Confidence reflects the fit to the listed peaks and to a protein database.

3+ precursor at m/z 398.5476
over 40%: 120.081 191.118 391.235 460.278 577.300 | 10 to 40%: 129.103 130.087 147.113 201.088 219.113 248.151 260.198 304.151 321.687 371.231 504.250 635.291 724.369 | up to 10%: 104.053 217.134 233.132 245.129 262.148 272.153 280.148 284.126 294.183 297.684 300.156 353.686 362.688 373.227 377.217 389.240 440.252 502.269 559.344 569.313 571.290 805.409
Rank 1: M[Oxidation]LKDMVAEIK - 0.70 / MLKDM[Oxidation]VAEIK - 0.25
Too few site-determining ions to place the modification firmly.
Measured neutral mass: 1192.621 Da
Ions assigned under the best match: 104.053 immonium M, 129.103 y1-H2O, 130.087 y1-NH3, 147.113 y1, 233.132 a2, 260.198 y2, 300.156 int VAE, 371.231 y3-H2O, 377.217 prec-CH4SO³⁺, 389.240 y3, 440.252 b4-CH4SO, 460.278 y4, 504.250 b4, 559.344 y5, 571.290 b5-CH4SO, 635.291 b5

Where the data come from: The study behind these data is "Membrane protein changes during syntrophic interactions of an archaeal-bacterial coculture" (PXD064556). Species listed for the study: Nitratidesulfovibrio vulgaris str. Hildenborough and Methanococcus maripaludis S2. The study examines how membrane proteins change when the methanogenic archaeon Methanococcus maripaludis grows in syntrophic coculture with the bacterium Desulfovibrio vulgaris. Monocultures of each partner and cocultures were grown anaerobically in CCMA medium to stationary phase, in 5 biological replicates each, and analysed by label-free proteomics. Recorded for this sample: treatment: monoculture; material: whole cells; medium: CCMA medium, anaerobic, 37 °C; time: stationary phase. The proteins underwent trypsin digestion. The instrument in this experiment was Orbitrap Exploris 480; ions were fragmented by HCD.